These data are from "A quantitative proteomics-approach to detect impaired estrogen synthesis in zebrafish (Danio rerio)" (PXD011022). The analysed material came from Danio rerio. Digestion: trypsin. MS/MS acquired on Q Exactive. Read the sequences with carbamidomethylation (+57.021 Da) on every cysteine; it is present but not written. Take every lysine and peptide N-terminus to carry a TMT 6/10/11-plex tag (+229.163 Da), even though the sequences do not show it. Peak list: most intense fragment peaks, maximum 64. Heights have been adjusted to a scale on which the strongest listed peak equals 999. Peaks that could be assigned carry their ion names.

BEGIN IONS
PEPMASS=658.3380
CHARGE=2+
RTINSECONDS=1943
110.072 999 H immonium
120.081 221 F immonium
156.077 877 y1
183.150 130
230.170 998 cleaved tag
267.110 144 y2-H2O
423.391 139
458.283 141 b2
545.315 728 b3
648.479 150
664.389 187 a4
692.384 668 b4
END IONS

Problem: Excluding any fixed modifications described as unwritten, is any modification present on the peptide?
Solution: No modification to report.

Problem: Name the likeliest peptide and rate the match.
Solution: VESFPIEEH
ID confidence: 99%

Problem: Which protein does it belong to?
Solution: Guanidinoacetate N-methyltransferase (gamt, Q71N41), residues 76 to 84.

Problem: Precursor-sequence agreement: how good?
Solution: The expected m/z is 658.3402, making the error -3.4 ppm.

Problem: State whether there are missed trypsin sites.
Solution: None present.

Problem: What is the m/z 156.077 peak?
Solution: The signal at m/z 156.077 is annotated y1: the last residue (H), charge 1+.